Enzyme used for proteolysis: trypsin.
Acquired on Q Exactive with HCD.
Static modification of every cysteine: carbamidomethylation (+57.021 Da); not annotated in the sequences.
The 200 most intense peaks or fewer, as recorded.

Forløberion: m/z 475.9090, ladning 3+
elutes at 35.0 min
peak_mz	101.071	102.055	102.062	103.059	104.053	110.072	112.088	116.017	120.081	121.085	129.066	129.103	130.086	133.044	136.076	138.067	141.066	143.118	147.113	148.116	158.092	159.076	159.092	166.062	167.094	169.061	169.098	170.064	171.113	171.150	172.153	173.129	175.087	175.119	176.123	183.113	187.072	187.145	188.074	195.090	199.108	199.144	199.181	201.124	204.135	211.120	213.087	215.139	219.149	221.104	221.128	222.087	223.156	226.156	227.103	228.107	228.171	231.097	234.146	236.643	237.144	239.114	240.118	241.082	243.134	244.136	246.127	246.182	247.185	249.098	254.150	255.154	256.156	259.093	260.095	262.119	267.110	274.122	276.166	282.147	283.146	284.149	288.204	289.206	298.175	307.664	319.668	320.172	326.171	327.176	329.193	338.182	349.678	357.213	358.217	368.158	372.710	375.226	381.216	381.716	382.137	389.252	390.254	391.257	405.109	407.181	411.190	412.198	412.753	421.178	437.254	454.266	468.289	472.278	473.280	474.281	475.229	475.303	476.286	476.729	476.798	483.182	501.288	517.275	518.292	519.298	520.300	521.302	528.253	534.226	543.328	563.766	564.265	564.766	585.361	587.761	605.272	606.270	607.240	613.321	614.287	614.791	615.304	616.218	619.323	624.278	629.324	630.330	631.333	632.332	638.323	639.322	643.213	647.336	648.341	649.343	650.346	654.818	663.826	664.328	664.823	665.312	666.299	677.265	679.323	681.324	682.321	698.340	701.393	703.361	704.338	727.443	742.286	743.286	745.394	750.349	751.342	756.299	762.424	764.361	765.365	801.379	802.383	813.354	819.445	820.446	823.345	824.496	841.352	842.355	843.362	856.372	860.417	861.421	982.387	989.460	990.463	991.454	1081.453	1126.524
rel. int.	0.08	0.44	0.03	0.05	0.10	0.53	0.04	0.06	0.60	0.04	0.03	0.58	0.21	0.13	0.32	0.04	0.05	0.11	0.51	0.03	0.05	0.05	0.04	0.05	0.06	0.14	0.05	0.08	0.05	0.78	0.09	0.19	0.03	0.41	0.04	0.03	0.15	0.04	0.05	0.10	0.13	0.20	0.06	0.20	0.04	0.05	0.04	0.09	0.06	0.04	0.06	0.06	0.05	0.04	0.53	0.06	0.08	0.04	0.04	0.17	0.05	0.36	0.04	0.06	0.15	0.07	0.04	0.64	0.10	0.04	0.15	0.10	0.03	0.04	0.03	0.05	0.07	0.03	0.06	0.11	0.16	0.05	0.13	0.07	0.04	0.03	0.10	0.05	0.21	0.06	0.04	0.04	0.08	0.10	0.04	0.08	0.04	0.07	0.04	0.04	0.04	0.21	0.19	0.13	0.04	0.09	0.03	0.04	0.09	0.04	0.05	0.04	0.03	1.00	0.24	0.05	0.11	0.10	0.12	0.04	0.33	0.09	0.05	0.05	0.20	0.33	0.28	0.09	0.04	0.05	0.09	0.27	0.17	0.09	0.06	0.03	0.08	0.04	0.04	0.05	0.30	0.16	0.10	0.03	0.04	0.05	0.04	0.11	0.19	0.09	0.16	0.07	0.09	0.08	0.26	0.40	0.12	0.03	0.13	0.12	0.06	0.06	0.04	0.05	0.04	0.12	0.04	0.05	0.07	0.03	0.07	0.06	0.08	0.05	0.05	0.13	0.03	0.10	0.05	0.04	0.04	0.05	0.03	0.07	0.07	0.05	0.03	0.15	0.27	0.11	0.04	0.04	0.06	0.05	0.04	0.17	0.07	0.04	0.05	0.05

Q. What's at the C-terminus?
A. K = lysine.

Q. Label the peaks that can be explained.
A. 147.11 = y1 +K, 246.18 = y2 +V, 375.23 = y3 +E, 472.28 = y4 +P, 236.64 = y4²⁺, 585.36 = y5 +I, 745.39 = y6 +C, 860.42 = y7 +D, 989.46 = y8 +E, 1126.52 = y9 +H, 563.77 = y9²⁺, 614.29 = y10²⁺ +T, 663.83 = y11²⁺ +V, 199.14 = b2 +VV, 437.25 = b4 +TH, 681.32 = b6 +ED, 841.35 = b7 +C, 421.18 = b7²⁺, 129.10 = y1-H2O, 130.09 = y1-NH3, 228.17 = y2-H2O, 357.21 = y3-H2O, 454.27 = y4-H2O, 654.82 = y11-H2O²⁺, 823.35 = b7-H2O, 171.15 = a2, 813.35 = a7, 320.17 = internal-VTH-H2O, 326.17 = internal-PEV, 338.18 = internal-VTH, 368.16 = internal-THE, 382.14 = internal-HED, 405.11 = internal-EDC, 483.18 = internal-THED, 102.06 = immonium E, 110.07 = immonium H, 133.04 = immonium C(cam), 103.06 = immonium E 13C, 148.12 = y1 13C, 172.15 = a2 13C, 237.14 = y4²⁺ 13C, 247.19 = y2 13C, 327.18 = internal-PEV 13C, 358.22 = y3-H2O 13C, 473.28 = y4 13C, 474.28 = y4 13C2, 564.27 = y9²⁺ 13C, 564.77 = y9²⁺ 13C2, 614.79 = y10²⁺ 13C, 664.33 = y11²⁺ 13C, 682.32 = b6 13C, 842.36 = b7 13C, 843.36 = b7 13C2, 861.42 = y7 13C, 990.46 = y8 13C

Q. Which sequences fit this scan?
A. VVTHEDCIPEVK
ID confidence: 99%

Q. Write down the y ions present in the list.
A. y1, y2, y3, y4, y5, y6, y7, y8, y9, y10 and y11.

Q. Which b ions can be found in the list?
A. b2, b4, b6 and b7.